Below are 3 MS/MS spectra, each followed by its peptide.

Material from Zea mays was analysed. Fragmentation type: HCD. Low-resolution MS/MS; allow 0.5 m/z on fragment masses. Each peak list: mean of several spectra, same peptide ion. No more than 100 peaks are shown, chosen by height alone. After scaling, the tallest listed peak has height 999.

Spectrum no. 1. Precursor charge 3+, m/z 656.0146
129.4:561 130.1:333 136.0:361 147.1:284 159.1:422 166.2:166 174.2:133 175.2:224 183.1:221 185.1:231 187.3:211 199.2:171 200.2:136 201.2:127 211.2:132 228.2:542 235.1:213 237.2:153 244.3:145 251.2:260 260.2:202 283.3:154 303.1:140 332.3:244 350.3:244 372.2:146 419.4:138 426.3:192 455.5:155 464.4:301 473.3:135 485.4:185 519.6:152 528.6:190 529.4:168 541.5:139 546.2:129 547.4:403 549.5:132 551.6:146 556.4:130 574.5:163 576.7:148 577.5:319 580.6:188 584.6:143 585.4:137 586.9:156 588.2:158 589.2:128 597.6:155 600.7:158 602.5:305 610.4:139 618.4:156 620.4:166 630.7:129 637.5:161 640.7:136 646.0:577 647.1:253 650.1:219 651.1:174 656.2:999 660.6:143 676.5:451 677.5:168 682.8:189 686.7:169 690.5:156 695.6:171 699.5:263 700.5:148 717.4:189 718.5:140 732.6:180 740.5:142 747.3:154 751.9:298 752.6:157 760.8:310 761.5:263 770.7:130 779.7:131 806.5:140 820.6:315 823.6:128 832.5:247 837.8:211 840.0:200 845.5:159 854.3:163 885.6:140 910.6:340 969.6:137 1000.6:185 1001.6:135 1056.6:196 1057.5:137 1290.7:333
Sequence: LNVHLVPHSHDDVGWLK - very high
PTMs: none
Explained intensity: 36%
Fragment assignments: y1+ 147.1 | y2+ 260.2 | y5+ 602.5 | y6+ 717.4 | y7+ 832.5 | y8+ 969.6 | y9+ 1056.6 | y10++ 597.6 | y11+ 1290.7 | y11++ 646.0 | y12++ 695.6 | y14++ 820.6 | y14+++ 547.4 | y15+++ 580.6 | b2+ 228.2 | b4+ 464.4 | b5+ 577.5 | b6+ 676.5 | b12++ 682.8 | b13++ 732.6 | b15++ 854.3 | b2-NH3+ 211.2 | a5+ 549.5 | y8++ or y4-H2O+ 485.4 | b8+ or b16++ 910.6 | p-H2O+++ 650.1 | imm. W 159.1 | b6+ iso1 677.5 | y9+ iso1 1057.5

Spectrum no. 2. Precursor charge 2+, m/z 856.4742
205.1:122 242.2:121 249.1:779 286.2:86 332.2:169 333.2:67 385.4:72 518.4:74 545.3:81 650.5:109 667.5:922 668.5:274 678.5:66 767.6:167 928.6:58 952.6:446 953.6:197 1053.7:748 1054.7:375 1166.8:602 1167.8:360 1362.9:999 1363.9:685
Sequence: M(+15.99)TTPVLTSVVPGAGPLR - high
PTMs: oxidation on M1
Explained intensity: 91%
Fragment assignments: y3+ 385.4 | y7+ 667.5 | y10+ 952.6 | y11+ 1053.7 | y12+ 1166.8 | y14+ 1362.9 | b2+ 249.1 | y7-NH3+ 650.5 | b3-H2O+ 332.2 | b9-H2O+ 928.6 | a5+ 518.4 | y7+ iso1 668.5 | y10+ iso1 953.6 | y11+ iso1 1054.7 | y12+ iso1 1167.8 | y14+ iso1 1363.9

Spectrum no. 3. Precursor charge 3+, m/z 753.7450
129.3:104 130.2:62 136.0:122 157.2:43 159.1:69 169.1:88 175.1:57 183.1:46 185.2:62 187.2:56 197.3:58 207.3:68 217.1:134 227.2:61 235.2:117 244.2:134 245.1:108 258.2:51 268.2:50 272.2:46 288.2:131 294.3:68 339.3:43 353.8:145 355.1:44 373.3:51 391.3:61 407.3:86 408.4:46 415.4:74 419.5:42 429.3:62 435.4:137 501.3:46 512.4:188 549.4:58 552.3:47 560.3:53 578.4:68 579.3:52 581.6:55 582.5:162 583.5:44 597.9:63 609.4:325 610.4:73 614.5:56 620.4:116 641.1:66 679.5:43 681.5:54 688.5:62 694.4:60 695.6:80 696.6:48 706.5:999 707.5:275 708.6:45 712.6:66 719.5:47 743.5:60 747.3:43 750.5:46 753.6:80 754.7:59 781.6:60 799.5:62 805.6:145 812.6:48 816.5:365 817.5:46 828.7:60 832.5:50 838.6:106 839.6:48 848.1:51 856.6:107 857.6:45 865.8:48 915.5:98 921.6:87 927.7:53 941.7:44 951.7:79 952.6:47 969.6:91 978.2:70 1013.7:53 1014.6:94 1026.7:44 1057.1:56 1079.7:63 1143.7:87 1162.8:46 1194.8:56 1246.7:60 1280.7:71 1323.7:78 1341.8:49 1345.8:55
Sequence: QPILFLSGLQDELVPPPHMK - very high
PTMs: none
Explained intensity: 40%
Fragment assignments: y3+ 415.4 | y4+ 512.4 | y5+ 609.4 | y6+ 706.5 | y6++ 353.8 | y7+ 805.6 | y10+ 1162.8 | b3+ 339.3 | b6+ 712.6 | b7+ 799.5 | b8+ 856.6 | b9+ 969.6 | b10++ 549.4 | b12+ 1341.8 | y6-H2O+ 688.5 | b4-NH3+ 435.4 | b6-NH3+ 695.6 | b8-H2O+ 838.6 | b9-H2O+ 951.7 | b10-H2O+ 1079.7 | b11-H2O+ 1194.8 | b12-H2O+ 1323.7 | y5+ iso1 610.4 | b6-NH3+ iso1 696.6 | y6+ iso1 707.5 | b8+ iso1 857.6